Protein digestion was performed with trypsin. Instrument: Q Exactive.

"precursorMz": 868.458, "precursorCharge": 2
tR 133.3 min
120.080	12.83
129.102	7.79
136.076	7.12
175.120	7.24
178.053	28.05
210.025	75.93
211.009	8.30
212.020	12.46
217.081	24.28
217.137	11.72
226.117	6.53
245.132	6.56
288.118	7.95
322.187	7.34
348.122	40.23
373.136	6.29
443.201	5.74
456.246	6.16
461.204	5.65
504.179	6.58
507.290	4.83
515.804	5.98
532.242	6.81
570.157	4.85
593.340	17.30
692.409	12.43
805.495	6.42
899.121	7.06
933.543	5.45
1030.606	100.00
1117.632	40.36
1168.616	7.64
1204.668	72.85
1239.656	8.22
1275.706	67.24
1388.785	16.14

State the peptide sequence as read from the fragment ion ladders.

Precursor at m/z 868.458 and 2+, hence neutral mass 1734.901 Da.

Stepping through the y ions from the C-terminus, beginning from water plus a proton (19.018):
y1 175.120: +156.102 = R
y2 322.187: +147.067 = F
y 593.340: +271.153 = an open gap
y 692.409: +99.069 = V
y 805.495: +113.086 = L/I
y 933.543: +128.048 = Q
y 1030.606: +97.063 = P
y 1117.632: +87.026 = S
y 1204.668: +87.036 = S
y 1275.706: +71.038 = A
y 1388.785: +113.079 = L/I
Whole peptide (MH+) minus the last y ion: 347.12 = an open gap

Take a proton (1.007) as the start and read the b series from the N-terminus:
b2 217.081: +216.074 = maybe D + T, or E + S; order not shown
b3 348.122: +131.041 = M
b4 461.204: +113.082 = L/I
b5 532.242: +71.038 = A

These singly charged ions give only part of the sequence: <gap 216.074>MLASSPQLV<gap 271.153>FR. Read L as L or I.

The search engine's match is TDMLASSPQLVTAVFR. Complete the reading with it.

The gap of 216.074 is TD, calculated 216.075.
The gap of 271.153 is TAV, calculated 271.153.
Calculated mass 1734.897 Da; observed 1734.901 Da.

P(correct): 99%
Fragment matches:
175.120 y1 +R
322.187 y2 +F
593.340 y5 +TAV
692.409 y6 +V
805.495 y7 +L
933.543 y8 +Q
1030.606 y9 +P
515.804 y9²⁺
1117.632 y10 +S
1204.668 y11 +S
1275.706 y12 +A
1388.785 y13 +L
217.081 b2 +TD
348.122 b3 +M
461.204 b4 +L
532.242 b5 +A
507.290 y9-NH3²⁺
443.201 b4-H2O
217.137 int. ML-CO
226.117 int. PQ
245.132 int. ML
120.080 F immonium